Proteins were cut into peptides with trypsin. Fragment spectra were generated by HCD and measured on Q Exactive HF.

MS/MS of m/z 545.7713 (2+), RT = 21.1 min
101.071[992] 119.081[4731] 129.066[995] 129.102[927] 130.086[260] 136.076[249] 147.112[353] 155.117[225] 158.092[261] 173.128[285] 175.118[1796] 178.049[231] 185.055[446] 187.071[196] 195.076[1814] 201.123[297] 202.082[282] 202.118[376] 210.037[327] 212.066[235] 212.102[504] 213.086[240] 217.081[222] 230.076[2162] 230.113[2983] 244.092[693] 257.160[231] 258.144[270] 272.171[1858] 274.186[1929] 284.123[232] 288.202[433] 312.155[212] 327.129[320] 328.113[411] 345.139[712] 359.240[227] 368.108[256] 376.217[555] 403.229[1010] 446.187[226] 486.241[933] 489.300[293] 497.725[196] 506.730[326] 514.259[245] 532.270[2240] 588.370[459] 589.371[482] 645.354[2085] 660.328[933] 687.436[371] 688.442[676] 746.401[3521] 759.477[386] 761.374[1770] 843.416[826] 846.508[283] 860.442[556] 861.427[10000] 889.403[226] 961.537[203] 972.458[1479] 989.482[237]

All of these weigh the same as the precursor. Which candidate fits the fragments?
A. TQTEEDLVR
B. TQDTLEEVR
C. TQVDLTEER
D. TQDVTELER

TQDTLEEVR, option B.

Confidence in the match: 99%
Assignments: 101.071 [immonium Q] | 158.092 [y1-NH3] | 175.118 [y1] | 202.118 [a2] | 212.102 [b2-H2O] | 213.086 [b2-NH3] | 217.081 [int(DT)] | 230.113 [b2] | 244.092 [int(QD)] | 257.160 [y2-NH3] | 274.186 [y2] | 327.129 [b3-H2O] | 328.113 [b3-NH3] | 345.139 [b3] | 403.229 [y3] | 446.187 [b4] | 486.241 [y8-H2O^2] | 514.259 [y4-H2O] | 532.270 [y4] | 645.354 [y5] | 746.401 [y6] | 843.416 [y7-H2O] | 861.427 [y7] | 972.458 [y8-NH3] | 989.482 [y8]